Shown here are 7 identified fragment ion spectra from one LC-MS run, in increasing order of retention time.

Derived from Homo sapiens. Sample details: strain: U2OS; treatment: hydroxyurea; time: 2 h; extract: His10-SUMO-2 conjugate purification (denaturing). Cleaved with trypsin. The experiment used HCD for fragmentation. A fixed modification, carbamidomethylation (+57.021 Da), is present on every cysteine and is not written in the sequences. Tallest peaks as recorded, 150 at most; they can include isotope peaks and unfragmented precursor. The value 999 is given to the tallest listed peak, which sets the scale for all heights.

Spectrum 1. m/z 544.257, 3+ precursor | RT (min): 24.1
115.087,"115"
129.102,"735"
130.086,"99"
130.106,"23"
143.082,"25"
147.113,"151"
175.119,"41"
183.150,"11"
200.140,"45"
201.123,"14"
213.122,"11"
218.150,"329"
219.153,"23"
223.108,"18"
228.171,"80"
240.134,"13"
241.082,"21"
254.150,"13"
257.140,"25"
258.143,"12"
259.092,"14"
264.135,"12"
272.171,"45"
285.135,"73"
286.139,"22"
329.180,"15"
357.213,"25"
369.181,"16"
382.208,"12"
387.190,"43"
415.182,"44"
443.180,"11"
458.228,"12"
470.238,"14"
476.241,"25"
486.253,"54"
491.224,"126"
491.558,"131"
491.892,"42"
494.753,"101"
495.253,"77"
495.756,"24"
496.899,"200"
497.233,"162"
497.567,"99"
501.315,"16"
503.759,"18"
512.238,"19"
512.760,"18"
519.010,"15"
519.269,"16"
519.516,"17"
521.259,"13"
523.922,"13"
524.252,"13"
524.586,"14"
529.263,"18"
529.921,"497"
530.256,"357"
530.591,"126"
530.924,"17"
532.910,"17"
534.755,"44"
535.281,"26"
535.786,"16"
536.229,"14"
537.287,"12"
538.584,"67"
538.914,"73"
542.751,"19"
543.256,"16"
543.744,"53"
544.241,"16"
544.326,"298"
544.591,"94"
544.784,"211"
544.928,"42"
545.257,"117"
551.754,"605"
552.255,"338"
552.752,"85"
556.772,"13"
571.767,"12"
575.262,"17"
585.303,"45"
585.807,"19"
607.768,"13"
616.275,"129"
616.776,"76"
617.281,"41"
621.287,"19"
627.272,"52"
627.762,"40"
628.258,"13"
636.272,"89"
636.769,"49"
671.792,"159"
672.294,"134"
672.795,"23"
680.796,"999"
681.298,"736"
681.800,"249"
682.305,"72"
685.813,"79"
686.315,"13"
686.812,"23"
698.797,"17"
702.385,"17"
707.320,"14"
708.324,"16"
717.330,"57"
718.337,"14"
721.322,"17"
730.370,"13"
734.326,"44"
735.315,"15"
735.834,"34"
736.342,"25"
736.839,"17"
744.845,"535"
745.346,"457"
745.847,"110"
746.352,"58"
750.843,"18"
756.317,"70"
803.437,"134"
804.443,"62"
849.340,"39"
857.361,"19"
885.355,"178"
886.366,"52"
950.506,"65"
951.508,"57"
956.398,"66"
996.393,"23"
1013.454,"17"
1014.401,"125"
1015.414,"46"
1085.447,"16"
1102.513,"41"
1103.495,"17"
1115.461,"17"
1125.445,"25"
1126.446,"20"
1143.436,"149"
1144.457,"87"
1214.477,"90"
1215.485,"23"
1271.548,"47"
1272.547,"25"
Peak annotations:
147.113,y1 +K
218.150,y2 +A
476.241,y4 +EE
734.326,y6 +EE
849.340,y7 +D
1102.513,y9 +PR
551.754,y9(2+)
616.275,y10(2+) +E
680.796,y11(2+) +E
744.845,y12(2+) +K
496.899,y12(3+)
143.082,b1 +(carb)-V
529.263,b4 +KEE
707.320,b11(2+)
129.102,y1-H2O
130.086,y1-NH3
200.140,y2-H2O
201.123,y2-NH3
329.180,y3-H2O
458.228,y4-H2O
607.768,y10-NH3(2+)
671.792,y11-H2O(2+)
735.834,y12-H2O(2+)
254.150,b2-NH3
382.208,b3-H2O
512.238,b4-NH3
698.797,b11-NH3(2+)
115.087,a1
538.584,p-NH3(3+)
240.134,int. KE-H2O
241.082,int. EE-H2O
258.143,int. KE
259.092,int. EE
387.190,int. KEE
627.272,int. PRDEE
756.317,int. PRDEEE
130.106,y1-H2O+i
219.153,y2+i
497.233,y12(3+)+i
497.567,y12(3+)+2i
538.914,p-NH3(3+)+i
552.255,y9(2+)+i
552.752,y9(2+)+2i
616.776,y10(2+)+i
617.281,y10(2+)+2i
672.294,y11-H2O(2+)+i
672.795,y11-H2O(2+)+2i
681.298,y11(2+)+i
681.800,y11(2+)+2i
682.305,y11(2+)+3i
736.342,y12-H2O(2+)+i
736.839,y12-H2O(2+)+2i
745.346,y12(2+)+i
745.847,y12(2+)+2i
746.352,y12(2+)+3i
Matches:
- (carb)-VKEEPRDEEEEAK (prob. 99%)

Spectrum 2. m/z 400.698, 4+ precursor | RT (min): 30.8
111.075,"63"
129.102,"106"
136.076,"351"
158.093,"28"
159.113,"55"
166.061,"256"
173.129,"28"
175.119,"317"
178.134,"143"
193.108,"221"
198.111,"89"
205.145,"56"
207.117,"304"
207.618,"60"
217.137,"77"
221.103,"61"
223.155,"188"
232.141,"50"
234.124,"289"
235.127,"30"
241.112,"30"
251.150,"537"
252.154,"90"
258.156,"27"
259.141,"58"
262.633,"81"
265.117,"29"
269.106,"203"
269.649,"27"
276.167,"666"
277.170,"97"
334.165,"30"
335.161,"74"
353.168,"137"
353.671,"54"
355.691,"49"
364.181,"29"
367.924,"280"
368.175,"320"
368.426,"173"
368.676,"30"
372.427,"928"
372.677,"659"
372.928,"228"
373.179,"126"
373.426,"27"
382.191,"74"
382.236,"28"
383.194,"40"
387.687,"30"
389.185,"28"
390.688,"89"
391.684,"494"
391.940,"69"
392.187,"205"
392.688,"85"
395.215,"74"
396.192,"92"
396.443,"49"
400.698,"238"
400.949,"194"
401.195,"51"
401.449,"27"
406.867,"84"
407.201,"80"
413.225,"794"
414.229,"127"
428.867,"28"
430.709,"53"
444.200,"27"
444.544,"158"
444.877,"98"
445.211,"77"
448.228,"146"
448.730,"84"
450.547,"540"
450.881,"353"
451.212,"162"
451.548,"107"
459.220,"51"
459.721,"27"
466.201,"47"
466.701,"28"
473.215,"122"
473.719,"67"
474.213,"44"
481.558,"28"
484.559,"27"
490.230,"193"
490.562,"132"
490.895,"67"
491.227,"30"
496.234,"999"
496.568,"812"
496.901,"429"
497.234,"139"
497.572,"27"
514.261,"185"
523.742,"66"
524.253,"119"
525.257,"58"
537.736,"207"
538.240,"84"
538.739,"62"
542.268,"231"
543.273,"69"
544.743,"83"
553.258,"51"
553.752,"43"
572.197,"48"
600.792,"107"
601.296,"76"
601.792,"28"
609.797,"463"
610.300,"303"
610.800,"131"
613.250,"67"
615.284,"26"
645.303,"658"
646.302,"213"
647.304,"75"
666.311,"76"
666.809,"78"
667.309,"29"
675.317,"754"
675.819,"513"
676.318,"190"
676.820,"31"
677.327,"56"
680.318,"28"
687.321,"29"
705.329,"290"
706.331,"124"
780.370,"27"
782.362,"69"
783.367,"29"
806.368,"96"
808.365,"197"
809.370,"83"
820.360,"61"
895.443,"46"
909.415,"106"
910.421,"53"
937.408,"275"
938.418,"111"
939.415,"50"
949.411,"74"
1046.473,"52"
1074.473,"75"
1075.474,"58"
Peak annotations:
175.119,y1 +R
276.167,y2 +T
413.225,y3 +H
207.117,y3(2+)
542.268,y4 +E
705.329,y5 +Y
353.168,y5(2+)
820.360,y6 +D
553.258,y8(2+) +RE
609.797,y9(2+) +L
406.867,y9(3+)
675.317,y10(2+) +M
450.547,y10(3+)
496.234,y11(3+) +H
372.427,y11(4+)
251.150,b2 +LH
382.191,b3 +M
895.443,b7
448.228,b7(2+)
158.093,y1-NH3
258.156,y2-H2O
259.141,y2-NH3
395.215,y3-H2O
198.111,y3-H2O(2+)
524.253,y4-H2O
262.633,y4-H2O(2+)
687.321,y5-H2O
466.201,y7-H2O(2+)
544.743,y8-NH3(2+)
600.792,y9-H2O(2+)
666.311,y10-H2O(2+)
666.809,y10-NH3(2+)
364.181,b3-H2O
223.155,a2
396.192,p-H2O(4+)
396.443,p-NH3(4+)
400.698,p(4+)
241.112,int. HM-CO
269.106,int. HM
514.261,int. LRED
136.076,imm. Y
207.618,y3(2+)+i
252.154,b2+i
277.170,y2+i
353.671,y5(2+)+i
372.677,y11(4+)+i
372.928,y11(4+)+2i
373.179,y11(4+)+3i
383.194,b3+i
400.949,p(4+)+i
407.201,y9(3+)+i
414.229,y3+i
448.730,b7(2+)+i
450.881,y10(3+)+i
451.212,y10(3+)+2i
451.548,y10(3+)+3i
466.701,y7-H2O(2+)+i
496.568,y11(3+)+i
496.901,y11(3+)+2i
497.234,y11(3+)+3i
525.257,y4-H2O+i
543.273,y4+i
601.296,y9-H2O(2+)+i
610.300,y9(2+)+i
610.800,y9(2+)+2i
667.309,y10-NH3(2+)+i
675.819,y10(2+)+i
676.318,y10(2+)+2i
676.820,y10(2+)+3i
706.331,y5+i
Matches:
- LHMLREDYEHTR (prob. 99%)

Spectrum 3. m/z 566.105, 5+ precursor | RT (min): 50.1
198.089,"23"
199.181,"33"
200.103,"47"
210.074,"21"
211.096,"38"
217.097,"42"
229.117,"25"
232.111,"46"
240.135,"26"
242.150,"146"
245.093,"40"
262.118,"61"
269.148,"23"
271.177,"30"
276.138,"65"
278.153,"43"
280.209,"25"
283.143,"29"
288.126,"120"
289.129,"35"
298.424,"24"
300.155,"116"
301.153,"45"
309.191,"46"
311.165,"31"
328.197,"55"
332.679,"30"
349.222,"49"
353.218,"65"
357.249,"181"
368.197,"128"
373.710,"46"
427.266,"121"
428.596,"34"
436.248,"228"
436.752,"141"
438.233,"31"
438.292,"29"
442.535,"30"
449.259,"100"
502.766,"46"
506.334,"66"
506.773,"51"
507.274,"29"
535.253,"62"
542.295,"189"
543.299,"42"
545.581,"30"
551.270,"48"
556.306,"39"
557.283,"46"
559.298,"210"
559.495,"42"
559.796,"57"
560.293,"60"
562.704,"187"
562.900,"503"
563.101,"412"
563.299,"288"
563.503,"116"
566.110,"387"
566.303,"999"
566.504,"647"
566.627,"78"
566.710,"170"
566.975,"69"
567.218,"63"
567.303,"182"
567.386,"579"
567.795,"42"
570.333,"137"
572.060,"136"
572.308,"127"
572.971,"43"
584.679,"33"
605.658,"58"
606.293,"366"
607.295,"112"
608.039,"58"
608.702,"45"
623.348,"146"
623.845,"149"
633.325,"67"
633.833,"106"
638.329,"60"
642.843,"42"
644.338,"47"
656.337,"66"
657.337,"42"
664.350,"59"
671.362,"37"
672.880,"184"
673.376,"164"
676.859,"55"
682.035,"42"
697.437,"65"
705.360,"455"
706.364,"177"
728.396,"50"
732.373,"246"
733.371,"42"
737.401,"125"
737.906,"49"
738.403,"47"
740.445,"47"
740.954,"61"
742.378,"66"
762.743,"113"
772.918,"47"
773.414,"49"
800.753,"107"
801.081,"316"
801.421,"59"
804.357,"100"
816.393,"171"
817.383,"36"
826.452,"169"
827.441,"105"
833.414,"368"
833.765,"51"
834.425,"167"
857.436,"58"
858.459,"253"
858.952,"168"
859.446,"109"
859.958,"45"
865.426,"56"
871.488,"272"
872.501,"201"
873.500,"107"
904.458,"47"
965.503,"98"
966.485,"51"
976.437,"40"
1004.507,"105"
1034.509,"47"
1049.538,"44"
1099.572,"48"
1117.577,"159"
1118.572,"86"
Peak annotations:
309.191,y5(2+)
373.710,y6(2+) +E
438.233,y7(2+) +E
1004.507,y8 +E
1117.577,y9 +L
559.298,y9(2+)
623.348,y10(2+) +K
672.880,y11(2+) +V
737.401,y12(2+) +E
772.918,y13(2+) +A
858.459,y15(2+) +GN
605.658,y16(3+) +V
965.503,y17(2+) +D
800.753,y22(3+)
833.765,y23(3+) +V
857.436,y24(3+) +A
328.197,b4
427.266,b5 +V
542.295,b6 +D
300.155,b7(2+) +G
656.337,b8 +G
449.259,b10(2+) +KL
506.773,b11(2+) +D
556.306,b12(2+) +V
827.441,b24(3+)
728.396,y6-H2O
1099.572,y9-H2O
240.135,b3-NH3
638.329,b8-H2O
633.325,b14-NH3(2+)
562.704,p-NH3(5+)
566.110,p(5+)
200.103,int. GAA
242.150,int. AAV
507.274,b11(2+)+i
543.299,b6+i
559.796,y9(2+)+i
560.293,y9(2+)+2i
562.900,p-NH3(5+)+i
563.101,p-NH3(5+)+2i
563.299,p-NH3(5+)+3i
623.845,y10(2+)+i
657.337,b8+i
673.376,y11(2+)+i
737.906,y12(2+)+i
738.403,y12(2+)+2i
773.414,y13(2+)+i
1118.572,y9+i
Matches:
- KGAAVDGGKLDVGNAEVKLEEENRSLK (prob. 99%)

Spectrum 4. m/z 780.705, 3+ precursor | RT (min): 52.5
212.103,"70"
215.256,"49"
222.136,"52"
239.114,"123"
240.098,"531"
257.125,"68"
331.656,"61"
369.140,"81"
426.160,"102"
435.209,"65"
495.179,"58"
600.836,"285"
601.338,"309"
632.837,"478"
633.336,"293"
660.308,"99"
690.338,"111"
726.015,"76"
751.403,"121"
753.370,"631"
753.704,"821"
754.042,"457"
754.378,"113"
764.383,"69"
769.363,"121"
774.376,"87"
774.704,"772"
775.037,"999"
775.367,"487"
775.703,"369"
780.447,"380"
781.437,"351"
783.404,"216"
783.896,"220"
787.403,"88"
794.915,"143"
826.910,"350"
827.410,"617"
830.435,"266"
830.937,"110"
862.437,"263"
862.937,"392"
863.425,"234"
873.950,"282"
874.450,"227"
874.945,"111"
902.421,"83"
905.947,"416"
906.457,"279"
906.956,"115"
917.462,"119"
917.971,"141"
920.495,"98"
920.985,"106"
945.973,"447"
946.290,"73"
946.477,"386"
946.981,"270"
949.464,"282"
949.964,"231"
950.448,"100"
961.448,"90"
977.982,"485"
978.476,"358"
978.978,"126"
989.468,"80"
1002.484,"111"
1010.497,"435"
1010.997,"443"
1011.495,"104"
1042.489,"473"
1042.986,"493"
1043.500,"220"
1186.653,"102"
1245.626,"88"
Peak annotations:
632.837,y10(2+)
690.338,y11(2+) +D
783.404,y13(2+) +SV
826.910,y14(2+) +S
862.437,y15(2+) +A
905.947,y16(2+) +S
949.464,y17(2+) +S
977.982,y18(2+) +G
1042.489,y19(2+) +E
257.125,b2 +QQ
600.836,y10-CH4SO(2+)
751.403,y13-CH4SO(2+)
774.376,y13-H2O(2+)
794.915,y14-CH4SO(2+)
830.435,y15-CH4SO(2+)
873.950,y16-CH4SO(2+)
917.462,y17-CH4SO(2+)
945.973,y18-CH4SO(2+)
1010.497,y19-CH4SO(2+)
239.114,b2-H2O
240.098,b2-NH3
369.140,b3-NH3
426.160,b4-NH3
774.704,p-H2O(3+)
601.338,y10-CH4SO(2+)+i
633.336,y10(2+)+i
775.037,p-H2O(3+)+i
775.367,p-H2O(3+)+2i
775.703,p-H2O(3+)+3i
827.410,y14(2+)+i
830.937,y15-CH4SO(2+)+i
862.937,y15(2+)+i
874.450,y16-CH4SO(2+)+i
874.945,y16-CH4SO(2+)+2i
906.457,y16(2+)+i
906.956,y16(2+)+2i
917.971,y17-CH4SO(2+)+i
946.477,y18-CH4SO(2+)+i
946.981,y18-CH4SO(2+)+2i
949.964,y17(2+)+i
978.476,y18(2+)+i
978.978,y18(2+)+2i
1010.997,y19-CH4SO(2+)+i
1011.495,y19-CH4SO(2+)+2i
1042.986,y19(2+)+i
Matches:
- QQEGSSASSVDLGQM(ox)FINNRR (prob. 90%)

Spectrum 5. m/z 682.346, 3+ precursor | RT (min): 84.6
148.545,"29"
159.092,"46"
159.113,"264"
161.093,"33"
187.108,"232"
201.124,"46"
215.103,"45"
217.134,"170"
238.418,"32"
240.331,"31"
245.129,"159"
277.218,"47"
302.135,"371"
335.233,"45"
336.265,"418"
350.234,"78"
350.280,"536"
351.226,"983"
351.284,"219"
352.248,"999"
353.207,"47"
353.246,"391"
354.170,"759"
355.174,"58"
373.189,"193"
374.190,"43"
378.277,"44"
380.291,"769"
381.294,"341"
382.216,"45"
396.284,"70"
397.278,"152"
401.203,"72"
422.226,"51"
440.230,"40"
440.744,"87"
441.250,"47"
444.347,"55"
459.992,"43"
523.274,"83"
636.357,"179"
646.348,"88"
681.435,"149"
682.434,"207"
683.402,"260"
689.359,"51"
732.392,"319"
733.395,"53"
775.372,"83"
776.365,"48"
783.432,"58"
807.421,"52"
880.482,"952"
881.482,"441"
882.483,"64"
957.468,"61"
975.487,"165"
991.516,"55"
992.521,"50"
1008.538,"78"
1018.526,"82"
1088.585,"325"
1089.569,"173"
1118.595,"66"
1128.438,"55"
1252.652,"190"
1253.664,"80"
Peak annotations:
422.226,y4
523.274,y5 +T
636.357,y6 +L
783.432,y7 +F
880.482,y8 +P
440.744,y8(2+)
1008.538,y9 +Q
1252.652,y11 +PF
187.108,b2 +SV
302.135,b3 +D
401.203,b4 +V
991.516,y9-NH3
775.372,b8-H2O
159.113,a2
373.189,int. PFQ
374.190,int. PFQ+i
441.250,y8(2+)+i
881.482,y8+i
882.483,y8+2i
992.521,y9-NH3+i
1253.664,y11+i
Matches:
- SVDVFGSTPFQPFLTSTSK (prob. 99%)

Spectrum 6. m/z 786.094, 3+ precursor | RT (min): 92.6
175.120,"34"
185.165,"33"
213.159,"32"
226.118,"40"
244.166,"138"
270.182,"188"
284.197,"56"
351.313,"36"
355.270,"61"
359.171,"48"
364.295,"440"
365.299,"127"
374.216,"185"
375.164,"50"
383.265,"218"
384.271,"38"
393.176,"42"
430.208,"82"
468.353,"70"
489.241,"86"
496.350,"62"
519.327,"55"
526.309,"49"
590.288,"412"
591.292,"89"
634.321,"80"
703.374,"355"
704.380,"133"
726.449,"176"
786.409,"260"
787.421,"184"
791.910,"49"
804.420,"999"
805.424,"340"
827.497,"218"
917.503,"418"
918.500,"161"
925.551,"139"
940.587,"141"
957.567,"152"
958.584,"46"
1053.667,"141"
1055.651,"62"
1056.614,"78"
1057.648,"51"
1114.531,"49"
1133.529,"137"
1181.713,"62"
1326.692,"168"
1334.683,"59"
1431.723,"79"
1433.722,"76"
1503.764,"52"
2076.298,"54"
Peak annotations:
175.120,y1 +R
374.216,y3 +AQ
489.241,y4 +D
590.288,y5 +T
703.374,y6 +L
804.420,y7 +T
917.503,y8 +I
1334.683,y12
1431.723,y13 +P
213.159,b2 +VL
270.182,b3 +G
383.265,b4 +I
496.350,b5 +L
925.551,b9
1326.692,b13
185.165,a2
355.270,a4
468.353,a5
284.197,int. LGI
359.171,int. PFN
430.208,int. PFNA
384.271,b4+i
591.292,y5+i
704.380,y6+i
805.424,y7+i
918.500,y8+i
Matches:
- VLGILPFNAPSCGLITLTDAQR (prob. 99%)

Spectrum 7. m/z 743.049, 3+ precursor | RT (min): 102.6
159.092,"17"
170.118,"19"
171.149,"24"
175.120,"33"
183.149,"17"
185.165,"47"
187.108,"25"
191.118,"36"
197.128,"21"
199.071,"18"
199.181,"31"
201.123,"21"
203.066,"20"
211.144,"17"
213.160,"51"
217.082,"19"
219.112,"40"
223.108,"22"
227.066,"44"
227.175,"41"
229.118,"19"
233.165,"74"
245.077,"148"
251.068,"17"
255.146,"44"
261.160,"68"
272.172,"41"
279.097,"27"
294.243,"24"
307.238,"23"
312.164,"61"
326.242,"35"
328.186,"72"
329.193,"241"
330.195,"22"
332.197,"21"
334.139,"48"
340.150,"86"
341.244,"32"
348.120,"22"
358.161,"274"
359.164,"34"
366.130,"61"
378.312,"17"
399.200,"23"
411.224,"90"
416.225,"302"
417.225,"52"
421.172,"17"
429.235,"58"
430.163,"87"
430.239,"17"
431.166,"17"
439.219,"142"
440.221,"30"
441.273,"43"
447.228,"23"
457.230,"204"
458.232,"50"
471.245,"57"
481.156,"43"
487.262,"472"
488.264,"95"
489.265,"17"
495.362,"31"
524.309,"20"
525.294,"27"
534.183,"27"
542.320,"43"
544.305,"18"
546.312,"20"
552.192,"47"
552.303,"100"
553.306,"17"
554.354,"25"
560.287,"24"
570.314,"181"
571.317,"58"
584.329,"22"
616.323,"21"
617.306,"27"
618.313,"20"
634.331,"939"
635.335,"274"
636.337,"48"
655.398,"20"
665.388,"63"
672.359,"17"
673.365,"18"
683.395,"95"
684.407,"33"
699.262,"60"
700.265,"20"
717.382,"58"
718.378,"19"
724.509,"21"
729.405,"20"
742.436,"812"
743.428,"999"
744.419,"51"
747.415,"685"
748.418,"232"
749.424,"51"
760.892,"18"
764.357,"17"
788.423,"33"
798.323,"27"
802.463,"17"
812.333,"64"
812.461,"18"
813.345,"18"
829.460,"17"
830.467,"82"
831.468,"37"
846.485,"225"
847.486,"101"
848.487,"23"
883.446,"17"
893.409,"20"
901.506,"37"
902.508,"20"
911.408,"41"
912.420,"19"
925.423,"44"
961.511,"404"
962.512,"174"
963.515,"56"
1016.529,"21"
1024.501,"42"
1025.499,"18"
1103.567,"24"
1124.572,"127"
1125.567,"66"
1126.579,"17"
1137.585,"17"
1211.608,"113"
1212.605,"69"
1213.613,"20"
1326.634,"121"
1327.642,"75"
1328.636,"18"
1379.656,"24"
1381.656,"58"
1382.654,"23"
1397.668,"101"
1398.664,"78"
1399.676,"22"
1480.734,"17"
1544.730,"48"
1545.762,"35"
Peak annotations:
175.120,y1 +R
272.172,y2 +P
329.193,y3 +G
416.225,y4 +S
487.262,y5 +A
634.331,y6 +F
747.415,y7 +L
846.485,y8 +V
961.511,y9 +D
1124.572,y10 +Y
1211.608,y11 +S
1326.634,y12 +D
1397.668,y13 +A
1544.730,y14 +F
245.077,b2 +ED
358.161,b3 +L
457.230,b4 +V
570.314,b5 +I
683.395,b6 +L
830.467,b7 +F
901.506,b8 +A
1016.529,b9 +D
1103.567,b10 +S
1381.656,b12 +YD
1480.734,b13 +V
255.146,y2-NH3
312.164,y3-NH3
399.200,y4-NH3
616.323,y6-H2O
617.306,y6-NH3
729.405,y7-H2O
829.460,y8-NH3
1379.656,y13-H2O
764.357,y14-NH3(2+)
227.066,b2-H2O
340.150,b3-H2O
439.219,b4-H2O
552.303,b5-H2O
665.388,b6-H2O
812.461,b7-H2O
217.082,a2
429.235,a4
542.320,a5
655.398,a6
185.165,int. LV-CO
191.118,int. FA-CO
199.181,int. IL-CO
201.123,int. DL-CO
203.066,int. DS
213.160,int. LV
219.112,int. FA
227.175,int. IL
229.118,int. DL
233.165,int. LF-CO
261.160,int. LF
279.097,int. YD
326.242,int. LVI
328.186,int. DLV
332.197,int. LFA
334.139,int. FAD
348.120,int. DSY-H2O
366.130,int. DSY
421.172,int. FADS
441.273,int. DLVI
447.228,int. LFAD
481.156,int. DSYD
330.195,y3+i
359.164,b3+i
417.225,y4+i
430.239,a4+i
440.221,b4-H2O+i
458.232,b4+i
488.264,y5+i
489.265,y5+2i
553.306,b5-H2O+i
571.317,b5+i
618.313,y6-NH3+i
635.335,y6+i
636.337,y6+2i
748.418,y7+i
749.424,y7+2i
831.468,b7+i
847.486,y8+i
848.487,y8+2i
902.508,b8+i
962.512,y9+i
963.515,y9+2i
1125.567,y10+i
1126.579,y10+2i
1212.605,y11+i
1213.613,y11+2i
1327.642,y12+i
1328.636,y12+2i
1382.654,b12+i
1398.664,y13+i
1399.676,y13+2i
Matches:
- EDLVILFADSYDVLFASGPR (prob. 99%)